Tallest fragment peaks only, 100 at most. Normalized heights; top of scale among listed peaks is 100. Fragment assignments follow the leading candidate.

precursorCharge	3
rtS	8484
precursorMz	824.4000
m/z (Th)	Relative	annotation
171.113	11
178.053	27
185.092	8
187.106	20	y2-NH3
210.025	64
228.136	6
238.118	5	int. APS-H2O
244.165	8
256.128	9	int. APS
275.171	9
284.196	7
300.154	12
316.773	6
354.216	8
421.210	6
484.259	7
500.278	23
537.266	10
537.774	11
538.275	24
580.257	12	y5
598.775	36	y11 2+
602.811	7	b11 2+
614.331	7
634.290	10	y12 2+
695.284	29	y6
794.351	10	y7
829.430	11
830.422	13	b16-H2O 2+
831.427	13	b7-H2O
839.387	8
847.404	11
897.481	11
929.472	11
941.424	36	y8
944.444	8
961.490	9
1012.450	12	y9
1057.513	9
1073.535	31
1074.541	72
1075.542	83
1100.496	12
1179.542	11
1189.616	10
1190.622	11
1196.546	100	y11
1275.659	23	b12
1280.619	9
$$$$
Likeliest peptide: VKETIYDGLNAAPSAFVDMMNGK (confidence 90%)
Molecular formula: C108H171N27O35S2
Precursor error: -3.7 ppm
Matched intensity: 37%
Organism: Caenorhabditis elegans

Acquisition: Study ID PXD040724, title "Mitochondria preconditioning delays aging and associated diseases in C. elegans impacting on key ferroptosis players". Organism(s): Caenorhabditis elegans. The sample: material: whole worms; extract: tryptic digest of worm lysate. Enzymatic digestion was performed using trypsin. Recorded on Q Exactive.